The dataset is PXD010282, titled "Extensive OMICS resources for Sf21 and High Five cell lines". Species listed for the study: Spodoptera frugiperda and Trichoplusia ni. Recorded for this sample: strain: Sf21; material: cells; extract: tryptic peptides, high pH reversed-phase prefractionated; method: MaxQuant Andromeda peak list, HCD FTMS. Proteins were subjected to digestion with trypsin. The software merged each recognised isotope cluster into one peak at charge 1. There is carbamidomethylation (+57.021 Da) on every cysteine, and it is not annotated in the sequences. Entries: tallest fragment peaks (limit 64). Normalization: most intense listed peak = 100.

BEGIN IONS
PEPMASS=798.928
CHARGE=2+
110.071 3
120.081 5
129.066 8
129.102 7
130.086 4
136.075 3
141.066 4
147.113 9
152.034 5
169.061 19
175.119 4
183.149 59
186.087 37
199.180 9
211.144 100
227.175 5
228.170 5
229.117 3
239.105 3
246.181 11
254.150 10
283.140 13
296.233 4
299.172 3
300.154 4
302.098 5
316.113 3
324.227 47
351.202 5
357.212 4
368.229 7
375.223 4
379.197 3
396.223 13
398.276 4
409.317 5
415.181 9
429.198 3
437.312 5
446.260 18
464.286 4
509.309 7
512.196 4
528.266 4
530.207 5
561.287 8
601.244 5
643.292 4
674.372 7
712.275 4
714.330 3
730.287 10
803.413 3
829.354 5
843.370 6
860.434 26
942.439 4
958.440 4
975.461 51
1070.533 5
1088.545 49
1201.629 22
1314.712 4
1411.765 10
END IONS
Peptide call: GQPLIIDGELDAEVK - firm
Modified residues: none
Elemental formula: C70H117N17O25
Calculated mass: 1595.8407 Da
Observed mass: 1595.841 Da
Order not fixed by the main ion series: G1-Q2
Labelled peaks:
* 147.113 = y1
* 246.181 = y2
* 375.223 = y3
* 446.260 = y4
* 561.287 = y5
* 674.372 = y6
* 803.413 = y7
* 860.434 = y8
* 975.461 = y9
* 1088.545 = y10
* 1201.629 = y11
* 1314.712 = y12
* 1411.765 = y13
* 186.087 = b2
* 283.140 = b3
* 396.223 = b4
* 509.309 = b5
* 129.102 = y1-H2O
* 130.086 = y1-NH3
* 228.170 = y2-H2O
* 357.212 = y3-H2O
* 958.440 = y9-NH3
* 1070.533 = y10-H2O
* 169.061 = b2-NH3
* 379.197 = b4-NH3
* 368.229 = a4
* 183.149 = PL-CO internal
* 199.180 = LI-CO internal
* 211.144 = PL internal
* 227.175 = LI internal
* 229.117 = ID internal
* 300.154 = GEL internal
* 302.098 = DGE internal
* 316.113 = DAE internal
* 324.227 = PLI internal
* 415.181 = IDGE internal
* 429.198 = ELDA internal
* 437.312 = PLII internal